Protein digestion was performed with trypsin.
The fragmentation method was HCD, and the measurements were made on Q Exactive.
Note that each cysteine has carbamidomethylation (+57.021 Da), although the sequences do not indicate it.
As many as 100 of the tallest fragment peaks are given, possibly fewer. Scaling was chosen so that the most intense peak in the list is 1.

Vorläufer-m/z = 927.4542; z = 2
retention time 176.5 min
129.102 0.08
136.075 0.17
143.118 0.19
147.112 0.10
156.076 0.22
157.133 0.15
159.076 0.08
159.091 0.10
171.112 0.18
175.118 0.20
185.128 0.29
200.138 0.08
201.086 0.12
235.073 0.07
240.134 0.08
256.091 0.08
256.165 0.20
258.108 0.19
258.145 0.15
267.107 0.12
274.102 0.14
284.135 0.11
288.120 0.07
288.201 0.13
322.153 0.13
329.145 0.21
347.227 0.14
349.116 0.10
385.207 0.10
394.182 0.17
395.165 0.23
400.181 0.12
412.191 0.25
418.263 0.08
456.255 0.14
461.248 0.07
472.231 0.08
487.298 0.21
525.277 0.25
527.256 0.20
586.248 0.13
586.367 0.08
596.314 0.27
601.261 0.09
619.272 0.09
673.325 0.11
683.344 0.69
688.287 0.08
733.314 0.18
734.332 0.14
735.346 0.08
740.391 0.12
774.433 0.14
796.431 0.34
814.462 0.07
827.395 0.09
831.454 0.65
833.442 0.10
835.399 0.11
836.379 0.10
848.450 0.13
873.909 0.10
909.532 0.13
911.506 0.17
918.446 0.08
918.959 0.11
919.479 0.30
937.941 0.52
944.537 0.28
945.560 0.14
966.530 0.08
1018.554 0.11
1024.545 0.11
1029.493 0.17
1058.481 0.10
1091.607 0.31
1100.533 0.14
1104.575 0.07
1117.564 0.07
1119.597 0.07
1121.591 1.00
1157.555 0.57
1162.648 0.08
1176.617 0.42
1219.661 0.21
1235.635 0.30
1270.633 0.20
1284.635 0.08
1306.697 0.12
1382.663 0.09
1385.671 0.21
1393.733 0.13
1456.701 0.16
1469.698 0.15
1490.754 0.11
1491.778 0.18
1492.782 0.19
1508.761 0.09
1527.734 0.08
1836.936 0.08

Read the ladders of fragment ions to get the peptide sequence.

Precursor record: m/z 927.4542 | charge 2+ | neutral mass 1852.894 Da.

The y series goes from the C-terminus, and its starting value is water plus a proton (19.018):
y1 156.076: +137.058 = H
y2 284.135: +128.059 = Q
y3 412.191: +128.056 = Q
y4 525.277: +113.086 = L/I
y5 596.314: +71.037 = A
y6 683.344: +87.030 = S
y7 796.431: +113.087 = L/I
y9 1024.545: +228.114 = a gap consistent with D + L/I, or E + V
y10 1121.591: +97.046 = P
y11 1235.635: +114.044 = N
y12 1382.663: +147.028 = M(+15.99)
y13 1469.698: +87.035 = S
Interval from the last y ion to the full peptide (MH+): 384.20 = residues left unassigned

Take a proton (1.007) as the start and read the b series from the N-terminus:
b2 185.128: +184.121 = a gap consistent with A + L/I
b3 256.165: +71.037 = A
b4 385.207: +129.042 = E
b6 619.272: +234.065 = a gap consistent with M(+15.99) + S
b7 733.314: +114.042 = N
b? 1058.481: +325.167 = residues left unassigned

These steps get as far as [184.121 Da]AESM[+15.9949]NP[228.114 Da]LSALQQH, leaving the gaps open. Each L may be isoleucine.

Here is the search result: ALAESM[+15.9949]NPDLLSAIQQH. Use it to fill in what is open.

Gap 184.121 -> AL (184.121)
Gap 228.114 -> DL (228.111)
The whole peptide comes to 1852.899 Da, against 1852.894 measured.

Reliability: secure, 99%
Identified fragments: 156.076 (y1), 284.135 (y2), 412.191 (y3), 525.277 (y4), 596.314 (y5), 683.344 (y6), 796.431 (y7), 1024.545 (y9), 1121.591 (y10), 1235.635 (y11), 1382.663 (y12), 1469.698 (y13), 735.346 (y13²⁺), 835.399 (y15²⁺), 185.128 (b2), 256.165 (b3), 385.207 (b4), 619.272 (b6), 733.314 (b7), 1058.481 (b10), 267.107 (y2-NH3), 394.182 (y3-H2O), 395.165 (y3-NH3), 1104.575 (y10-NH3), 601.261 (b6-H2O), 157.133 (a2), 918.446 (parent-H2O²⁺), 288.120 (int. AES), 349.116 (int. SM[+15.9949]N)